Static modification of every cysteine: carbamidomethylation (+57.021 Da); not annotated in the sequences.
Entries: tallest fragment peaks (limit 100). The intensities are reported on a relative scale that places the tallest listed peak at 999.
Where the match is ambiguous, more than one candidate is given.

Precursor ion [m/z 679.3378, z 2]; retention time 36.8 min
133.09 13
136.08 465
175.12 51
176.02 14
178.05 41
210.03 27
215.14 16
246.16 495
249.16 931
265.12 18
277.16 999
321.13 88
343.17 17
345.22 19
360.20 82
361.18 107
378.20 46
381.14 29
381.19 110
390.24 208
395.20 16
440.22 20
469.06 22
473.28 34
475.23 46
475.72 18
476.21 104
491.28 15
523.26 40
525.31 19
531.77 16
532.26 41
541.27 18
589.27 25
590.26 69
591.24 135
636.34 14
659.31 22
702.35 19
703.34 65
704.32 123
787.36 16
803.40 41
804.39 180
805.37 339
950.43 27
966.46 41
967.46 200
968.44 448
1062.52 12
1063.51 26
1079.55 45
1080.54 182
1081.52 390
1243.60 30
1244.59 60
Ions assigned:
| m/z | ion |
|---|---|
| 175.12 | y1 +R |
| 246.16 | y2 +A |
| 361.18 | y3 +N(deam) |
| 476.21 | y4 +D |
| 591.24 | y5 +N(deam) |
| 704.32 | y6 +L |
| 805.37 | y7 +T |
| 968.44 | y8 +Y |
| 1081.52 | y9 +L |
| 541.27 | y9++ |
| 1244.59 | y10 +Y |
| 277.16 | b2 +IY |
| 390.24 | b3 +L |
| 343.17 | y3-H2O |
| 787.36 | y7-H2O |
| 950.43 | y8-H2O |
| 1063.51 | y9-H2O |
| 532.26 | y9-H2O++ |
| 636.34 | b5-H2O |
| 249.16 | a2 |
| 215.14 | TL internal |
| 265.12 | YT internal |
| 360.20 | LYT-H2O internal |
| 378.20 | LYT internal |
| 440.22 | YLY internal |
| 491.28 | LYTL internal |
| 136.08 | Y immonium |
ID: IYLYTLN(deam)DN(deam)AR [firm]
Modifications: deamidation on N7 and deamidation on N9
Molecular formula: C61H92N14O21
Theoretical neutral mass: 1356.6561 Da
Precursor error: +3.6 ppm
Share of listed intensity explained: 78%
Cleavages seen: 10 of 10
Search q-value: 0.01
Protein match: Fibronectin (FN1, P02751)
Residues: 1972-1982
Taxon: Homo sapiens

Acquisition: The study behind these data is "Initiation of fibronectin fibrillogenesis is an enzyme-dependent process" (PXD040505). The sample was obtained from Homo sapiens. Peptides were produced with trypsin as the protease. How were the ions fragmented? By HCD.